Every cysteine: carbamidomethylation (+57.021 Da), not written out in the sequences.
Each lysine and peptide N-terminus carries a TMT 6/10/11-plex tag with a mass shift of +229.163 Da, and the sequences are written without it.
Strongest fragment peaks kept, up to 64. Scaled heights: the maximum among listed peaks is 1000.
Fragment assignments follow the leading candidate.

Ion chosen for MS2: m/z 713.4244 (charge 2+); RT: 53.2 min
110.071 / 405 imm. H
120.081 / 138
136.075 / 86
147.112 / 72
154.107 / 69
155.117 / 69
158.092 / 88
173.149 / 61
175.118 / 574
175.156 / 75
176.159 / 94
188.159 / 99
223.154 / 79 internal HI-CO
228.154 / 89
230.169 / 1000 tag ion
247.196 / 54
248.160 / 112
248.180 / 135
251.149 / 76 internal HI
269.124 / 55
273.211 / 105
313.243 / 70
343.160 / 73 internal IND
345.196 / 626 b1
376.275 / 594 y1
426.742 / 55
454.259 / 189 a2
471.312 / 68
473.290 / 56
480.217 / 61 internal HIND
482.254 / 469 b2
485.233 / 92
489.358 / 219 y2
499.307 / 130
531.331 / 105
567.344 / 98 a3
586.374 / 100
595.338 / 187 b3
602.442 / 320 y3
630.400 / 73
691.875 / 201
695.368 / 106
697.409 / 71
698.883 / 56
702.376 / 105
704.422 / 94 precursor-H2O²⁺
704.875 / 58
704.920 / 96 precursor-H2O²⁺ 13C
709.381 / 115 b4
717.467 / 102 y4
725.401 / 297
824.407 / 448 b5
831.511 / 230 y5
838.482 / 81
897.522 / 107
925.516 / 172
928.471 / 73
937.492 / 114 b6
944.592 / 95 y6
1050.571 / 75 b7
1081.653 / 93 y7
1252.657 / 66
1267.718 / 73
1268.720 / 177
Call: DHINDIIK
Conf.: near certain
Mass error: -3.5 ppm
Explained intensity: 57%
Bonds covered: 7 of 7
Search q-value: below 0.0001
Stretches of unproven order: none

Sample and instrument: This one is from Mus musculus. Experimental condition: material: CD4+ T cell blasts; extract: streptavidin affinity purification; mixed: p110δ-AviTag vs control pull-down, unstimulated vs TCR-stimulated. Protease used: trypsin. Tandem mass spectra were obtained on Q Exactive Plus by means of HCD fragmentation.